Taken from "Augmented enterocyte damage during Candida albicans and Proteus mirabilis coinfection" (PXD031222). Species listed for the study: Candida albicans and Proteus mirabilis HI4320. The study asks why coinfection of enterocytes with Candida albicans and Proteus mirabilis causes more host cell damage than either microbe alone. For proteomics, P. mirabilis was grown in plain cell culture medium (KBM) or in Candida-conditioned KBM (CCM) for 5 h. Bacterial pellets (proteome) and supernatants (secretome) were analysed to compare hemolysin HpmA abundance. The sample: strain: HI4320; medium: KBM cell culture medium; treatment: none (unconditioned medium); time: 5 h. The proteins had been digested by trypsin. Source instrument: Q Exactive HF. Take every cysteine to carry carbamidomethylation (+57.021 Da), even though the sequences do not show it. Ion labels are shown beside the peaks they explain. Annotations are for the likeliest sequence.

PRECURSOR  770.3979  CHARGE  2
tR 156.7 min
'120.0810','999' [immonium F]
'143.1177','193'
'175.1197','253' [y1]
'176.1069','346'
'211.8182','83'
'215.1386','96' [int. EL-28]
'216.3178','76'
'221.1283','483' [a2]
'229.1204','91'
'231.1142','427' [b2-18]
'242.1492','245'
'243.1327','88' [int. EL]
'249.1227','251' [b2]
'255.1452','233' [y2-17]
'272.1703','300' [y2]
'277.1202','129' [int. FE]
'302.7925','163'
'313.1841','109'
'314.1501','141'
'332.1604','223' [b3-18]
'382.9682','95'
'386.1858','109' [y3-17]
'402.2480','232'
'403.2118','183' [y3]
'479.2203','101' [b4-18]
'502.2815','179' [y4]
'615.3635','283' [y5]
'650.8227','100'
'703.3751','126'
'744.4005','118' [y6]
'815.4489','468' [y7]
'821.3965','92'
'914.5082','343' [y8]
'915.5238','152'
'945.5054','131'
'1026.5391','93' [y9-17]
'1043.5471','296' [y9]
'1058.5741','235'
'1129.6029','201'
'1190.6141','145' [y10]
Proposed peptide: FTTFEVAELVMPR
Confidence: near certain
Next best: none in contention
Modified residues: none
Formula: C71H110N16O20S
Theoretical neutral mass: 1538.7803 Da
Precursor error: +0.6 ppm
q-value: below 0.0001
Species: Proteus mirabilis